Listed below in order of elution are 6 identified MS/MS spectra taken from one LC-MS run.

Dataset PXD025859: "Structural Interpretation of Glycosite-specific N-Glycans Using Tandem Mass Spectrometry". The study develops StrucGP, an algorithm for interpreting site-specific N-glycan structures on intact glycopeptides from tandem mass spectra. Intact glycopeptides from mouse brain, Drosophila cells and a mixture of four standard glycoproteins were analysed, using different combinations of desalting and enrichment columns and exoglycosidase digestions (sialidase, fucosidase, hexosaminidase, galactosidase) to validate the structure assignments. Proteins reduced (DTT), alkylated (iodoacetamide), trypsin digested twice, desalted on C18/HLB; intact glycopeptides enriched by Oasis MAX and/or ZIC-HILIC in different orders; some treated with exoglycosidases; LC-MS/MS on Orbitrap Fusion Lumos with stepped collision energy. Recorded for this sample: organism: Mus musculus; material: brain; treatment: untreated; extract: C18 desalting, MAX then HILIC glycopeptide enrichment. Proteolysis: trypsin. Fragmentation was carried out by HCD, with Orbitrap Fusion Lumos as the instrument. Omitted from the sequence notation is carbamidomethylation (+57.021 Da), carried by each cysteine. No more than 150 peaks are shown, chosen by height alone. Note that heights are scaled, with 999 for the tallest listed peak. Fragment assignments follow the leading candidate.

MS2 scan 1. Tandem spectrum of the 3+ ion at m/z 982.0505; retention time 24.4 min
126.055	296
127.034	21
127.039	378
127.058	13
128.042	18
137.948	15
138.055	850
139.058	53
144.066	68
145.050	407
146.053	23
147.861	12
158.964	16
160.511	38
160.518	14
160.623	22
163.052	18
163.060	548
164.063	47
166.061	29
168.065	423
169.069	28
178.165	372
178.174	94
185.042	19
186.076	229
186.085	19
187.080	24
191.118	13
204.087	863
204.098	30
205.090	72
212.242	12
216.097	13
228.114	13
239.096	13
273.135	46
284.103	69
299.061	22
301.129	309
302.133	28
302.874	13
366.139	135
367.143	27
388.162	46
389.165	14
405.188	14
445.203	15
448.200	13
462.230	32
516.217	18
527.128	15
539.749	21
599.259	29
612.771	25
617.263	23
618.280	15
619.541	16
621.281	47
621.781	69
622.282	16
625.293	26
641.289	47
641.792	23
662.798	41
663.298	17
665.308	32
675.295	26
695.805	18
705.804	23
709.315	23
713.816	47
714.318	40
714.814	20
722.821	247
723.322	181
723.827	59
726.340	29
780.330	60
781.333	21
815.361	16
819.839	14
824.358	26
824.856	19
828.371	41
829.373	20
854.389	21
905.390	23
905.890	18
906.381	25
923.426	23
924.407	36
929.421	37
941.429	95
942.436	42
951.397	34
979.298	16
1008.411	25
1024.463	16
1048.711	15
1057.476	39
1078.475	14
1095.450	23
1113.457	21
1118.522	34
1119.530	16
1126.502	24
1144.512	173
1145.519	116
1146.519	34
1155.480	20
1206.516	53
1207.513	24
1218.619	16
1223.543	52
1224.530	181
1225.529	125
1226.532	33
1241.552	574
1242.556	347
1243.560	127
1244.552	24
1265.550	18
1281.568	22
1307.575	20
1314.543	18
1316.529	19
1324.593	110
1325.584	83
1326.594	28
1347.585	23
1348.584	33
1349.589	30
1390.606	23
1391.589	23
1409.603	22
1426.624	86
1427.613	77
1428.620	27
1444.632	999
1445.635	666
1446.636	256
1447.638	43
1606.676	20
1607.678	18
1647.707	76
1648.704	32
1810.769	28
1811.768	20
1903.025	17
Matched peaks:
m/z 462.230: y5
m/z 625.293: y6
m/z 726.340: y7
m/z 854.389: y8
m/z 941.429: y9
m/z 1078.475: y10
m/z 539.749: y10 2+
m/z 301.129: b2
m/z 388.162: b3
m/z 516.217: b4
m/z 617.263: b5
m/z 780.330: b6
m/z 951.397: b8
m/z 1008.411: b9
m/z 1095.450: b10
m/z 445.203: y5-NH3
m/z 709.315: y7-NH3
m/z 923.426: y9-H2O
m/z 924.407: y9-NH3
m/z 599.259: b5-H2O
m/z 273.135: a2
m/z 138.055: HexNAc fragment
m/z 144.066: HexNAc fragment
m/z 168.065: HexNAc-2H2O
m/z 186.076: HexNAc-H2O
m/z 204.087: HexNAc
m/z 366.139: HexHexNAc
m/z 621.281: Y0 2+
m/z 722.821: Y1 2+
m/z 824.358: Y2 2+
m/z 905.390: Y3 2+
m/z 1241.552: Y0
m/z 1444.632: Y1
m/z 1647.707: Y2
m/z 216.097: int(SQ)
m/z 139.058: HexNAc fragment M+1
m/z 169.069: HexNAc-2H2O M+1
m/z 187.080: HexNAc-H2O M+1
m/z 205.090: HexNAc M+1
m/z 302.133: b2 M+1
m/z 367.143: HexHexNAc M+1
m/z 389.165: b3 M+1
m/z 621.781: Y0 2+ M+1
m/z 622.282: Y0 2+ M+2
m/z 723.322: Y1 2+ M+1
m/z 723.827: Y1 2+ M+2
m/z 781.333: b6 M+1
m/z 824.856: Y2 2+ M+1
m/z 905.890: Y3 2+ M+1
m/z 942.436: y9 M+1
m/z 1242.556: Y0 M+1
m/z 1243.560: Y0 M+2
m/z 1445.635: Y1 M+1
m/z 1446.636: Y1 M+2
m/z 1447.638: Y1 M+3
m/z 1648.704: Y2 M+1
Likeliest peptide: YHSQTYGN(+1702.58)GSK (0.90)

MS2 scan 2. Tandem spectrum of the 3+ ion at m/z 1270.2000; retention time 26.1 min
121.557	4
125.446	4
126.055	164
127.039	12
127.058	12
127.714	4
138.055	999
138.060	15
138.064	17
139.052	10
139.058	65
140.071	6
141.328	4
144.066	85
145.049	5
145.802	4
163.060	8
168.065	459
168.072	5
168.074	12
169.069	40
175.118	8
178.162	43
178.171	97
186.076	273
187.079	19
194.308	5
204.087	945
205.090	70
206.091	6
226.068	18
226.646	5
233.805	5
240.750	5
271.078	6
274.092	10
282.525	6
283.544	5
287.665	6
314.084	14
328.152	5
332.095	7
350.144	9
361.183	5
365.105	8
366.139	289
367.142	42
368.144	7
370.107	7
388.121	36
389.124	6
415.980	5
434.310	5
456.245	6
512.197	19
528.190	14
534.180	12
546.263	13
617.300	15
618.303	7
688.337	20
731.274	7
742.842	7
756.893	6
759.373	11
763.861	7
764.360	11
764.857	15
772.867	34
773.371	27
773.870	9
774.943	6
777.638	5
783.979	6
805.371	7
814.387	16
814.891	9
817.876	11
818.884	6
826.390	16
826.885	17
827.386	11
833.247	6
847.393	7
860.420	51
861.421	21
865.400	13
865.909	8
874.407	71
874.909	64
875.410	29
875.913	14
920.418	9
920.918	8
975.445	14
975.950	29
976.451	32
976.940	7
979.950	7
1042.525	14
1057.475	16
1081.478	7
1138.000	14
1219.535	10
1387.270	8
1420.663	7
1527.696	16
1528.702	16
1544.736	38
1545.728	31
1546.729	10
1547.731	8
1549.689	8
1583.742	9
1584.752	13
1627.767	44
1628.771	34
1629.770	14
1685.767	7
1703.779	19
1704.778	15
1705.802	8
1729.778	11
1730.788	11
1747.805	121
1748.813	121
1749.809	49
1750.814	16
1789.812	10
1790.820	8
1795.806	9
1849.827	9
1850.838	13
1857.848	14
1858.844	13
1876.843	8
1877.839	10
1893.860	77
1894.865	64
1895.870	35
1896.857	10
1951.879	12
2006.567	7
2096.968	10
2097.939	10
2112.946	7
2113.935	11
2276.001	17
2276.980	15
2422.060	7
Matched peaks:
m/z 546.263: y5
m/z 617.300: y6
m/z 688.337: y7
m/z 759.373: y8
m/z 860.420: y9
m/z 975.445: y10
m/z 138.055: HexNAc fragment
m/z 144.066: HexNAc fragment
m/z 168.065: HexNAc-2H2O
m/z 186.076: HexNAc-H2O
m/z 204.087: HexNAc
m/z 366.139: HexHexNAc
m/z 512.197: HexHexNAcFuc
m/z 528.190: Hex2HexNAc
m/z 772.867: Y0 2+
m/z 874.407: Y1 2+
m/z 975.950: Y2 2+
m/z 1138.000: Y4 2+
m/z 1544.736: Y0
m/z 1747.805: Y1
m/z 1893.860: Y1+Fuc
m/z 169.069: HexNAc-2H2O M+1
m/z 187.079: HexNAc-H2O M+1
m/z 205.090: HexNAc M+1
m/z 206.091: HexNAc M+2
m/z 367.142: HexHexNAc M+1
m/z 368.144: HexHexNAc M+2
m/z 618.303: y6 M+1
m/z 773.371: Y0 2+ M+1
m/z 773.870: Y0 2+ M+2
m/z 861.421: y9 M+1
m/z 874.909: Y1 2+ M+1
m/z 875.410: Y1 2+ M+2
m/z 875.913: Y1 2+ M+3
m/z 976.451: Y2 2+ M+1
m/z 1545.728: Y0 M+1
m/z 1546.729: Y0 M+2
m/z 1547.731: Y0 M+3
m/z 1748.813: Y1 M+1
m/z 1749.809: Y1 M+2
m/z 1750.814: Y1 M+3
m/z 1894.865: Y1+Fuc M+1
m/z 1895.870: Y1+Fuc M+2
m/z 1896.857: Y1+Fuc M+3
Likeliest peptide: TPEKNDTAAAGQGER, glycosylated (about 2264 Da of glycan, composition uncertain) (0.90)

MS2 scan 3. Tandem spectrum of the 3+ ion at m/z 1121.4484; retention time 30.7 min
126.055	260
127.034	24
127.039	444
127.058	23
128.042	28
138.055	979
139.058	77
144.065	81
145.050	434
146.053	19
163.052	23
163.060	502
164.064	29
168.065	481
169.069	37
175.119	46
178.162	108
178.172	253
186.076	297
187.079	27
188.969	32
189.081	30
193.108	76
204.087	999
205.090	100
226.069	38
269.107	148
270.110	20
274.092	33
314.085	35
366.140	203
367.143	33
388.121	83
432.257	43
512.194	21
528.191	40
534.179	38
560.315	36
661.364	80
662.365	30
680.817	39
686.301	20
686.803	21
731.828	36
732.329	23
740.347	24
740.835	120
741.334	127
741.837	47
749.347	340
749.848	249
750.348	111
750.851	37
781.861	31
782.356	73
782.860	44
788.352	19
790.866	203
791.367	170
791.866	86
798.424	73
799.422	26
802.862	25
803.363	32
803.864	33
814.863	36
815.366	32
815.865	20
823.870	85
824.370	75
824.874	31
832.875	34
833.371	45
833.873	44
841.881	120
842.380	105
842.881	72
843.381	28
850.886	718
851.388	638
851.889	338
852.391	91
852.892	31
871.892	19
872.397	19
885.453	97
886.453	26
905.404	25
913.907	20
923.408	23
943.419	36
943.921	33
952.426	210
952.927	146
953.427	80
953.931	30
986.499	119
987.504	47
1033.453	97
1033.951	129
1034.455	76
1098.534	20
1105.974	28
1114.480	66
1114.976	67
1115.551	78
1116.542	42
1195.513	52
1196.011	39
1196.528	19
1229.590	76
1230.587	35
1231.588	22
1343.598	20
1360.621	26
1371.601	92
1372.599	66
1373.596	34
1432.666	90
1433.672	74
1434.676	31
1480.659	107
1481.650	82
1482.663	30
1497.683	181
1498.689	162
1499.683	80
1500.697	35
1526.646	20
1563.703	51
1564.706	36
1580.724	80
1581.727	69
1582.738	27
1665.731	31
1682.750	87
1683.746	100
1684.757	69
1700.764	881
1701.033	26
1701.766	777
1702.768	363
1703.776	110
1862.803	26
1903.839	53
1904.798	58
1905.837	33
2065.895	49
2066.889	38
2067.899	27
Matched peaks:
m/z 175.119: y1
m/z 432.257: y4
m/z 560.315: y5
m/z 661.364: y6
m/z 798.424: y7
m/z 885.453: y8
m/z 986.499: y9
m/z 1115.551: y10
m/z 1229.590: y11
m/z 1360.621: y12
m/z 680.817: y12 2+
m/z 269.107: b2
m/z 512.194: b4
m/z 1343.598: y12-NH3
m/z 138.055: HexNAc fragment
m/z 144.065: HexNAc fragment
m/z 168.065: HexNAc-2H2O
m/z 186.076: HexNAc-H2O
m/z 204.087: HexNAc
m/z 366.140: HexHexNAc
m/z 528.191: Hex2HexNAc
m/z 749.347: Y0 2+
m/z 850.886: Y1 2+
m/z 952.426: Y2 2+
m/z 1033.453: Y3 2+
m/z 1114.480: Y4 2+
m/z 1195.513: Y5 2+
m/z 1497.683: Y0
m/z 1700.764: Y1
m/z 1903.839: Y2
m/z 2065.895: Y3
m/z 139.058: HexNAc fragment M+1
m/z 169.069: HexNAc-2H2O M+1
m/z 187.079: HexNAc-H2O M+1
m/z 205.090: HexNAc M+1
m/z 270.110: b2 M+1
m/z 367.143: HexHexNAc M+1
m/z 662.365: y6 M+1
m/z 749.848: Y0 2+ M+1
m/z 750.348: Y0 2+ M+2
m/z 750.851: Y0 2+ M+3
m/z 799.422: y7 M+1
m/z 851.388: Y1 2+ M+1
m/z 851.889: Y1 2+ M+2
m/z 852.391: Y1 2+ M+3
m/z 886.453: y8 M+1
m/z 952.927: Y2 2+ M+1
m/z 953.427: Y2 2+ M+2
m/z 953.931: Y2 2+ M+3
m/z 987.504: y9 M+1
m/z 1033.951: Y3 2+ M+1
m/z 1034.455: Y3 2+ M+2
m/z 1114.976: Y4 2+ M+1
m/z 1196.011: Y5 2+ M+1
m/z 1230.587: y11 M+1
m/z 1231.588: y11 M+2
m/z 1498.689: Y0 M+1
m/z 1499.683: Y0 M+2
m/z 1500.697: Y0 M+3
m/z 1701.766: Y1 M+1
m/z 1702.768: Y1 M+2
m/z 1703.776: Y1 M+3
m/z 2066.889: Y3 M+1
m/z 2067.899: Y3 M+2
Likeliest peptide: HMNETSHTQGSLR carrying about 1865 Da of N-glycan of unsettled composition (0.90)

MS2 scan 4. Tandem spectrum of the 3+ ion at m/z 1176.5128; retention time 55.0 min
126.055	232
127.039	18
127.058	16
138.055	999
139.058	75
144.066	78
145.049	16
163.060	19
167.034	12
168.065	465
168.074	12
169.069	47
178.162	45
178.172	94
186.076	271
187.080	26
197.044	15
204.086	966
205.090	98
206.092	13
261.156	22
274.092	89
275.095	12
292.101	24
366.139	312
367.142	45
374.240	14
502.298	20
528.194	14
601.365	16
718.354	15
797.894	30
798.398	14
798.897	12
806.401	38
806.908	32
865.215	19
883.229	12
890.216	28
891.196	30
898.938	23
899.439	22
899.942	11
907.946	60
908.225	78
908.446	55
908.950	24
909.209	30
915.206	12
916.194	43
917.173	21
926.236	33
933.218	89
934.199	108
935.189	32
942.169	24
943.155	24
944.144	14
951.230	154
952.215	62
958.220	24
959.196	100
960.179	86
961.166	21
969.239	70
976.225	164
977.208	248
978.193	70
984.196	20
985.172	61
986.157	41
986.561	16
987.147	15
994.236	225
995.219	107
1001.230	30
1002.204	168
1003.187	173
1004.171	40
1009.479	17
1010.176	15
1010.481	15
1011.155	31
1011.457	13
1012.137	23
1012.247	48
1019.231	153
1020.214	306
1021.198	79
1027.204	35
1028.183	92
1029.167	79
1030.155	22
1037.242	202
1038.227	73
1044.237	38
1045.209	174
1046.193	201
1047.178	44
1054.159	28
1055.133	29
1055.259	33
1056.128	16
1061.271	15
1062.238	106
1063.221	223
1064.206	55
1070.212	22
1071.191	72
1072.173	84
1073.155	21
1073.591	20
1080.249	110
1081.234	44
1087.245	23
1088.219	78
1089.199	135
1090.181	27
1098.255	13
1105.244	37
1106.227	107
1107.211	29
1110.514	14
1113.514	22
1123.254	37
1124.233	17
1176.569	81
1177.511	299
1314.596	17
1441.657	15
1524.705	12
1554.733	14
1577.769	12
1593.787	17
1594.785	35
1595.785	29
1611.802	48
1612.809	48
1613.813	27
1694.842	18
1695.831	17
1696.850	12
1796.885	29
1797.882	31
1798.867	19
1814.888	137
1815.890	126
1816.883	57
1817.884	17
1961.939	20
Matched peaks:
m/z 261.156: y2
m/z 502.298: y4
m/z 1073.591: y11
m/z 138.055: HexNAc fragment
m/z 144.066: HexNAc fragment
m/z 168.065: HexNAc-2H2O
m/z 186.076: HexNAc-H2O
m/z 204.086: HexNAc
m/z 366.139: HexHexNAc
m/z 806.401: Y0 2+
m/z 907.946: Y1 2+
m/z 1009.479: Y2 2+
m/z 1611.802: Y0
m/z 1814.888: Y1
m/z 139.058: HexNAc fragment M+1
m/z 169.069: HexNAc-2H2O M+1
m/z 187.080: HexNAc-H2O M+1
m/z 205.090: HexNAc M+1
m/z 206.092: HexNAc M+2
m/z 367.142: HexHexNAc M+1
m/z 806.908: Y0 2+ M+1
m/z 908.446: Y1 2+ M+1
m/z 908.950: Y1 2+ M+2
m/z 1612.809: Y0 M+1
m/z 1613.813: Y0 M+2
m/z 1815.890: Y1 M+1
m/z 1816.883: Y1 M+2
m/z 1817.884: Y1 M+3
Likeliest peptide: EASNHSSGAGLVQINK plus an N-glycan near 1915 Da; its composition is open, taking the precursor as the M+1 isotope peak (0.90)

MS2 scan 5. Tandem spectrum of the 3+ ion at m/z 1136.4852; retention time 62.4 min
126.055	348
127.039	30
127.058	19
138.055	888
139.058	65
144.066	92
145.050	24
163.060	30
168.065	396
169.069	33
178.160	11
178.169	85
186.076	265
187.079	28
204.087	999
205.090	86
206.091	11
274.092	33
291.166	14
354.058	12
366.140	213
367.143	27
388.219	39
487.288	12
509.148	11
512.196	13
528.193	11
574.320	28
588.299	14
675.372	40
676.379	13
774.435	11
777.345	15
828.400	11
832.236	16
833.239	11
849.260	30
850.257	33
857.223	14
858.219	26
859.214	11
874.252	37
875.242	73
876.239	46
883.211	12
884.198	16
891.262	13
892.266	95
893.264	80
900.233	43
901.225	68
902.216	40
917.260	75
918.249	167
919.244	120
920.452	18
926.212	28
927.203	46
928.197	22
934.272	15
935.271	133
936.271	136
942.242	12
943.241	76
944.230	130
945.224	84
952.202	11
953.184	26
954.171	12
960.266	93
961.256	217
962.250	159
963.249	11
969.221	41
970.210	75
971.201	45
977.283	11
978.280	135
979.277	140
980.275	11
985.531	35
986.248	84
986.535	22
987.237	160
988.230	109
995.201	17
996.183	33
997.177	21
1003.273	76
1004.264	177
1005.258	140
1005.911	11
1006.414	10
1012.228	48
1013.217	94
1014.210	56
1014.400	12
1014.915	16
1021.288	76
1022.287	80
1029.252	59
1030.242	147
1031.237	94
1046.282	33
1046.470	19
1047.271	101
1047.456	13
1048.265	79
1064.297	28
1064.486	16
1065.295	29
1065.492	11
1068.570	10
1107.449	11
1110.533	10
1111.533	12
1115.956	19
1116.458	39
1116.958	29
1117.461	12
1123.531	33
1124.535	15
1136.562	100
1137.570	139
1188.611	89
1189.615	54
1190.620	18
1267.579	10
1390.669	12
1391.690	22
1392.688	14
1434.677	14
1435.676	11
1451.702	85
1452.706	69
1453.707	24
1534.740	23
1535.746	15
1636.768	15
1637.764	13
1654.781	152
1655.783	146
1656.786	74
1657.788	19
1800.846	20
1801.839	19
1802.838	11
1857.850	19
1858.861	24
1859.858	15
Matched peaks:
m/z 388.219: y4
m/z 487.288: y5
m/z 574.320: y6
m/z 675.372: y7
m/z 774.435: y8
m/z 985.531: y10
m/z 777.345: b7
m/z 1064.486: b10
m/z 1046.470: b10-H2O
m/z 1047.456: b10-NH3
m/z 138.055: HexNAc fragment
m/z 144.066: HexNAc fragment
m/z 168.065: HexNAc-2H2O
m/z 186.076: HexNAc-H2O
m/z 204.087: HexNAc
m/z 366.140: HexHexNAc
m/z 512.196: HexHexNAcFuc
m/z 528.193: Hex2HexNAc
m/z 1451.702: Y0
m/z 1654.781: Y1
m/z 1800.846: Y1+Fuc
m/z 1857.850: Y2
m/z 139.058: HexNAc fragment M+1
m/z 169.069: HexNAc-2H2O M+1
m/z 187.079: HexNAc-H2O M+1
m/z 205.090: HexNAc M+1
m/z 206.091: HexNAc M+2
m/z 367.143: HexHexNAc M+1
m/z 676.379: y7 M+1
m/z 986.535: y10 M+1
m/z 1065.492: b10 M+1
m/z 1452.706: Y0 M+1
m/z 1453.707: Y0 M+2
m/z 1655.783: Y1 M+1
m/z 1656.786: Y1 M+2
m/z 1657.788: Y1 M+3
m/z 1801.839: Y1+Fuc M+1
m/z 1802.838: Y1+Fuc M+2
m/z 1858.861: Y2 M+1
m/z 1859.858: Y2 M+2
Likeliest peptide: YTSDPNVTSVGPSK carrying about 1956 Da of N-glycan of unsettled composition (0.90)

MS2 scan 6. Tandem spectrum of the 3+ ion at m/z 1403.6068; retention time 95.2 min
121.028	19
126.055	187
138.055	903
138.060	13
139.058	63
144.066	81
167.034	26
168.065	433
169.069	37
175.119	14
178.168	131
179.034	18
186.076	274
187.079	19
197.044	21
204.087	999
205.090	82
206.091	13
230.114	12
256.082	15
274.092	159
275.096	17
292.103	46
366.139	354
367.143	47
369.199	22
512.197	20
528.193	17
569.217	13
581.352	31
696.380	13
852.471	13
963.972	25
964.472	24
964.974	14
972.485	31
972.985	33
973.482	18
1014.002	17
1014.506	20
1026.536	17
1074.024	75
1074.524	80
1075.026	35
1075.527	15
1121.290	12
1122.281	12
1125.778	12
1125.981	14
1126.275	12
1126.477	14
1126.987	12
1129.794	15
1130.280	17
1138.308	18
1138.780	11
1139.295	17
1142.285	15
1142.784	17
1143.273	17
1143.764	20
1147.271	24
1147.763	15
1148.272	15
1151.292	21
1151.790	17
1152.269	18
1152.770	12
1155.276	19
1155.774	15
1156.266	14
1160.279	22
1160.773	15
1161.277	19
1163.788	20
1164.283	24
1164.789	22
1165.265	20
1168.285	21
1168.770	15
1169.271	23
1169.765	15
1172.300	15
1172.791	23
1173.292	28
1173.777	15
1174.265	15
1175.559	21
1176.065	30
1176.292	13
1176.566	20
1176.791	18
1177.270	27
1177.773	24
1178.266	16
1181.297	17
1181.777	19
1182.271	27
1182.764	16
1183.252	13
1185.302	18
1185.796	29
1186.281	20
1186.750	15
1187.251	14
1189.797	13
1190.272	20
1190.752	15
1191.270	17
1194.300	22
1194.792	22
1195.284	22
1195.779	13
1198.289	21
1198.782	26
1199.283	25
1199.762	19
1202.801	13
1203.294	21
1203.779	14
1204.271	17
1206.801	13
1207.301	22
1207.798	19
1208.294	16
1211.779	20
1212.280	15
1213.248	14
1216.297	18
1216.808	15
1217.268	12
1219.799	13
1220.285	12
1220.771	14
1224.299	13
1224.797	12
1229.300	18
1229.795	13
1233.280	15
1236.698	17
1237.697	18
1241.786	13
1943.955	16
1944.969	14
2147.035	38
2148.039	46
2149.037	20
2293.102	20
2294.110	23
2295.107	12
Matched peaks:
m/z 175.119: y1
m/z 369.199: y3
m/z 581.352: y5
m/z 696.380: y6
m/z 852.471: y8
m/z 1026.536: y10
m/z 230.114: b2
m/z 138.055: HexNAc fragment
m/z 144.066: HexNAc fragment
m/z 168.065: HexNAc-2H2O
m/z 186.076: HexNAc-H2O
m/z 204.087: HexNAc
m/z 274.092: NeuAc-H2O
m/z 292.103: NeuAc
m/z 366.139: HexHexNAc
m/z 512.197: HexHexNAcFuc
m/z 528.193: Hex2HexNAc
m/z 972.485: Y0 2+
m/z 1074.024: Y1 2+
m/z 1175.559: Y2 2+
m/z 1943.955: Y0
m/z 2147.035: Y1
m/z 2293.102: Y1+Fuc
m/z 139.058: HexNAc fragment M+1
m/z 169.069: HexNAc-2H2O M+1
m/z 187.079: HexNAc-H2O M+1
m/z 205.090: HexNAc M+1
m/z 206.091: HexNAc M+2
m/z 275.096: NeuAc-H2O M+1
m/z 367.143: HexHexNAc M+1
m/z 972.985: Y0 2+ M+1
m/z 973.482: Y0 2+ M+2
m/z 1074.524: Y1 2+ M+1
m/z 1075.026: Y1 2+ M+2
m/z 1075.527: Y1 2+ M+3
m/z 1176.065: Y2 2+ M+1
m/z 1176.566: Y2 2+ M+2
m/z 1944.969: Y0 M+1
m/z 2148.039: Y1 M+1
m/z 2149.037: Y1 M+2
m/z 2294.110: Y1+Fuc M+1
m/z 2295.107: Y1+Fuc M+2
Likeliest peptide: TQLTCSLN(+2262.81)SSGVDIVGHR with an M+2 precursor (0.90)